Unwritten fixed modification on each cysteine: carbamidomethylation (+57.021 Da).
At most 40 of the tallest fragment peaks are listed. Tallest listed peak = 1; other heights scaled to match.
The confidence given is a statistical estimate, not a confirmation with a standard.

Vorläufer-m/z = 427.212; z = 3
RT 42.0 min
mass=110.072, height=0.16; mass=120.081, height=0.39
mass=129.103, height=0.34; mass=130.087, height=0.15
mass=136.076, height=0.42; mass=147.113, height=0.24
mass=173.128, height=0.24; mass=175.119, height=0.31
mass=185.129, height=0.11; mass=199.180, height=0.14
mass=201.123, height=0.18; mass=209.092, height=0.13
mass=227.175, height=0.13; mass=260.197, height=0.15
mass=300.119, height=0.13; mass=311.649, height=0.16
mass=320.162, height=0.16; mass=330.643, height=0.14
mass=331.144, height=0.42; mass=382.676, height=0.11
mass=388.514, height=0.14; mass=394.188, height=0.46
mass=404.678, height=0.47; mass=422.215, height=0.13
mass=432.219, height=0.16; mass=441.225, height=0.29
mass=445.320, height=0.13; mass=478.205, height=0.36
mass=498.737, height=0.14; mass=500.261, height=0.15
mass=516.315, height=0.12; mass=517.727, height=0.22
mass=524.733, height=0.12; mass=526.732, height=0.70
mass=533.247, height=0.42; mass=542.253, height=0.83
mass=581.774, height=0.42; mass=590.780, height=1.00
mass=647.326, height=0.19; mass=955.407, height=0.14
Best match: VPSDIEIAQAAK, carrying a calcium ion in place of two protons (+37.947 Da) at an undetermined site (about even)
Neutral mass: 1278.614 Da
Fragment ions:
129.10	y_1-18
130.09	y_1-17
147.11	y_1
201.12	y_2-17
300.12	PSD internal
394.19	y_11^3
432.22	y_8-18^2
441.23	y_8^2
498.74	y_9^2
533.25	y_10-18^2
542.25	y_10^2
581.77	y_11-18^2
590.78	y_11^2

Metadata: The sample derives from Moorella thermoacetica ATCC 39073. The sample: strain: ATCC 39073. The digestion used trypsin. MS2 spectra: HCD, acquired on Orbitrap Fusion Lumos.